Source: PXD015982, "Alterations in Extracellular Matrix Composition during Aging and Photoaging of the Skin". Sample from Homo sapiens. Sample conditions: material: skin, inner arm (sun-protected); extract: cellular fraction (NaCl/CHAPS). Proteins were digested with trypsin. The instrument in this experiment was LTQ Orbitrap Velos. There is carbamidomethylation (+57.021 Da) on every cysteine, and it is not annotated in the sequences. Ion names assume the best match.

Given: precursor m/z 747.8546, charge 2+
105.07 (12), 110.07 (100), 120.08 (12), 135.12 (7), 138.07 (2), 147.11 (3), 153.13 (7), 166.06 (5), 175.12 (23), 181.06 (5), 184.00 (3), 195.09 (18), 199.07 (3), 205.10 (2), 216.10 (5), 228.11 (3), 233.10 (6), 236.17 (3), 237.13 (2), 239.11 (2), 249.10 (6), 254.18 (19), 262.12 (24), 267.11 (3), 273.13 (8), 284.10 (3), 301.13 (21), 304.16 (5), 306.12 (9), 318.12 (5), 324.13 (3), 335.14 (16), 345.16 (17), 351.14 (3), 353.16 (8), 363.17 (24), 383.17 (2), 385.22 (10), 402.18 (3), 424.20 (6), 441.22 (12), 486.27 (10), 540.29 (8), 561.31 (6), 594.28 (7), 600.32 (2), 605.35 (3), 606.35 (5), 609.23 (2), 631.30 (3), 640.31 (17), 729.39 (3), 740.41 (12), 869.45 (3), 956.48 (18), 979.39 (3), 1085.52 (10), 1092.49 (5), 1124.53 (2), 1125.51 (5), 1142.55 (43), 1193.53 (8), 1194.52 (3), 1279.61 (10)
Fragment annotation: 175.12 [y1 +R]; 304.16 [y2 +E]; 441.22 [y3 +H]; 540.29 [y4 +V]; 740.41 [y6 +SI]; 869.45 [y7 +E]; 956.48 [y8 +S]; 1085.52 [y9 +E]; 1142.55 [y10 +G]; 1279.61 [y11 +H]; 640.31 [y11(2+)]; 216.10 [b2 +SQ]; 353.16 [b3 +H]; 424.20 [y3-NH3]; 1124.53 [y10-H2O]; 1125.51 [y10-NH3]; 631.30 [y11-H2O(2+)]; 199.07 [b2-NH3]; 335.14 [b3-H2O]; 195.09 [internal-HG]; 237.13 [internal-VH]; 239.11 [internal-HE-CO]; 249.10 [internal-HE-H2O]; 267.11 [internal-HE]; 306.12 [internal-HGE-H2O]; 324.13 [internal-HGE]; 110.07 [imm(H)]
Hits: {"SQHGESESIVHER": "strong"}
Modified residues: none; Chemical formula: C60H95N21O24; Calculated monoisotopic mass: 1493.6859 Da; Matched intensity: 57%; Bond coverage: 10 of 12; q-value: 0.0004; Taxon: Homo sapiens